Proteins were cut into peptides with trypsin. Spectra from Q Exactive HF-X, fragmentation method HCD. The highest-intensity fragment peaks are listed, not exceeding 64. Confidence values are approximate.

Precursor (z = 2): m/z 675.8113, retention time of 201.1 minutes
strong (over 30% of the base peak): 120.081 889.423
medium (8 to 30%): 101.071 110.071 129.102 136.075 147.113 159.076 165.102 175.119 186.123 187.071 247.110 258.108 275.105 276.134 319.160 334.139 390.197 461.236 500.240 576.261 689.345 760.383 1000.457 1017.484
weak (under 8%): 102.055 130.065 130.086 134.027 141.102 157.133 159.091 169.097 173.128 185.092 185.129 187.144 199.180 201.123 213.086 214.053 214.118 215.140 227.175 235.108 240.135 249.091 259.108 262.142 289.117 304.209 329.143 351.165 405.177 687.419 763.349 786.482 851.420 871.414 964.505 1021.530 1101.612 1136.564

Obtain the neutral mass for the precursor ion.
Neutral mass = 2 × (m/z − 1.00728) = 1349.608 Da.

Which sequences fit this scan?
DAFQEALDAAGDK, 0.99

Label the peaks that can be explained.
y1 (147.113) | y2 (262.142) | y3 (319.160) | y4 (390.197) | y5 (461.236) | y6 (576.261) | y7 (689.345) | y8 (760.383) | y9 (889.423) | y10 (1017.484) | b2 (187.071) | b3 (334.139) | y1-H2O (129.102) | y1-NH3 (130.086) | y9-H2O (871.414) | y10-NH3 (1000.457) | y10-H2O^2 (500.240) | a2 (159.076) | int. AL-CO (157.133) | int. AL (185.129) | int. QE (258.108) | int. FQ (276.134) | int. QEA (329.143) | int. FQE (405.177) | Imm-Q (101.071) | Imm-E (102.055) | Imm-F (120.081)

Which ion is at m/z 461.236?
m/z 461.236 corresponds to y5, i.e. the last 5 residues (AAGDK), charge 1+.